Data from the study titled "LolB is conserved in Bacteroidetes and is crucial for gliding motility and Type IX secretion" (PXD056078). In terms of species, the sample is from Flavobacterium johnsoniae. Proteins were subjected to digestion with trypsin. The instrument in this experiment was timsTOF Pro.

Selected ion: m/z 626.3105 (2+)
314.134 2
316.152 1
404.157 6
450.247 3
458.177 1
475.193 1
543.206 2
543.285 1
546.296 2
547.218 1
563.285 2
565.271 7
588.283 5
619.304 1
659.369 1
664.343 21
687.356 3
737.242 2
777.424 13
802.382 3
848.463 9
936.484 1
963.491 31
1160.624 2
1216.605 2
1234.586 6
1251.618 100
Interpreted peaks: {"y3": 450.247, "y4": 565.271, "y5": 664.343, "y6": 777.424, "y7": 848.463, "y8": 963.491, "y9 2+": 546.296, "b3": 404.157, "b4": 475.193, "b5": 588.283, "b6": 687.356, "b7": 802.382, "b4-NH3": 458.177, "parent": 1251.618}
First choice: C(+57.02)KDAIVDQFR (prob. 99%)
Modifications: carbamidomethylation on C1
Molecular formula: C53H86N16O17S
Precursor error: -1.0 ppm
Matched intensity: 90%
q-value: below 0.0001
Precursor neutral mass: 1250.606 Da
Stretches of unproven order: Q8-R10